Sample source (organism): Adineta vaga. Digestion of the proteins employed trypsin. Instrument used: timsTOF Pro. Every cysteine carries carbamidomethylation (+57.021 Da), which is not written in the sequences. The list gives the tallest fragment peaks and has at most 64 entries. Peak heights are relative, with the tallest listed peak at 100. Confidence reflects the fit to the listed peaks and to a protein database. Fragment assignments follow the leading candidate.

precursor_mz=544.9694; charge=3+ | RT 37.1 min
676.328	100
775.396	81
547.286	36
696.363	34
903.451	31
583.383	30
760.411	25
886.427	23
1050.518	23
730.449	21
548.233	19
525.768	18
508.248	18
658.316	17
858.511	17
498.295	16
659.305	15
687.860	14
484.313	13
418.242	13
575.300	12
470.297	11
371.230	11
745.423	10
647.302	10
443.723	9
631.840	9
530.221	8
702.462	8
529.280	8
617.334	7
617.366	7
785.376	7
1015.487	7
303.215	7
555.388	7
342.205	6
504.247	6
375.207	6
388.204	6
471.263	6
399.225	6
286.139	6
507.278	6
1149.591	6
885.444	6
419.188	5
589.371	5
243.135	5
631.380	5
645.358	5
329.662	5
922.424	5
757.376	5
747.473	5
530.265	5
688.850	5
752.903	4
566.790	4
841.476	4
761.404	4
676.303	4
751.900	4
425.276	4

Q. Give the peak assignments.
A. 676.328 -> y5; 775.396 -> y6; 547.286 -> y4; 696.363 -> y11²⁺; 903.451 -> y7; 583.383 -> b5; 760.411 -> y12²⁺; 886.427 -> y7-NH3; 1050.518 -> y8; 730.449 -> b6; 525.768 -> y8²⁺; 658.316 -> y5-H2O; 858.511 -> b7; 659.305 -> y5-NH3; 484.313 -> b4; 418.242 -> y3; 575.300 -> y9²⁺; 470.297 -> int(KELV); 371.230 -> b3; 443.723 -> y7-NH3²⁺; 631.840 -> y10²⁺; 530.221 -> int(EEDR); 303.215 -> y2; 555.388 -> a5; 342.205 -> int(ELV); 504.247 -> int(FQVE); 388.204 -> y6²⁺; 507.278 -> y12³⁺; 1149.591 -> y9; 885.444 -> y7-H2O; 243.135 -> int(EL); 329.662 -> y5-H2O²⁺; 566.790 -> y9-NH3²⁺; 841.476 -> b7-NH3; 751.900 -> y12-NH3²⁺

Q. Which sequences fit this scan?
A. LKELVFQVEEDRK, probability 99%